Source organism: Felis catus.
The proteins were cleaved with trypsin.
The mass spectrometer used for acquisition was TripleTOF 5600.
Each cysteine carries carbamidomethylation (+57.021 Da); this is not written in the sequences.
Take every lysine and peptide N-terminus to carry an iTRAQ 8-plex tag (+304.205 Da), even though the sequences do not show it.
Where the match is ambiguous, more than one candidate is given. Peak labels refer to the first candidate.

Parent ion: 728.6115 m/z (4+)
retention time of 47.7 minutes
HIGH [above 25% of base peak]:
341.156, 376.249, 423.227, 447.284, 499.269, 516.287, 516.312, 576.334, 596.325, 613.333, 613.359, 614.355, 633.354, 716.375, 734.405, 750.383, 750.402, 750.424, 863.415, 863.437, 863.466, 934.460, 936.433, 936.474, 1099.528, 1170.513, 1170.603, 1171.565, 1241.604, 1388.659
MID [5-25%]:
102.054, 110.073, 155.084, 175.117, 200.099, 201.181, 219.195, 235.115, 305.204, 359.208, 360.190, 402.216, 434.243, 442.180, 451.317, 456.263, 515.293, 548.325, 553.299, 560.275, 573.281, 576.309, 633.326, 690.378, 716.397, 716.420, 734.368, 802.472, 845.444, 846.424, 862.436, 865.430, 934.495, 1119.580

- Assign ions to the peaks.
  175.117	y(1) +R
516.287	y(4) +PPF
750.402	y(6) +HP
865.430	y(7) +D
936.474	y(8) +A
1099.528	y(9) +Y
1241.604	y(11) +AA
1388.659	y(12) +F
376.249	b(1) +A
447.284	b(2) +A
576.334	b(3) +E
633.354	b(4) +G
734.405	b(5) +T
863.437	b(6) +E
934.495	b(7) +A
1119.580	b(9) +QG
402.216	y(3)-17
499.269	y(4)-17
596.325	y(5)-17
716.397	b(5)-18
845.444	b(6)-18
548.325	a(3)
102.054	Imm-E
110.073	Imm-H

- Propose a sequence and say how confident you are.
  AAEGTEAQGFSGLFAAYADHPPPFR, 99%

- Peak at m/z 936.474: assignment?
  m/z 936.474: y(8), the last 8 residues (ADHPPPFR), charge 1+.

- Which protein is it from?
  Vacuolar protein sorting-associated protein 18 homolog (VPS18, A0ABI7XHG3), residues 238 to 262.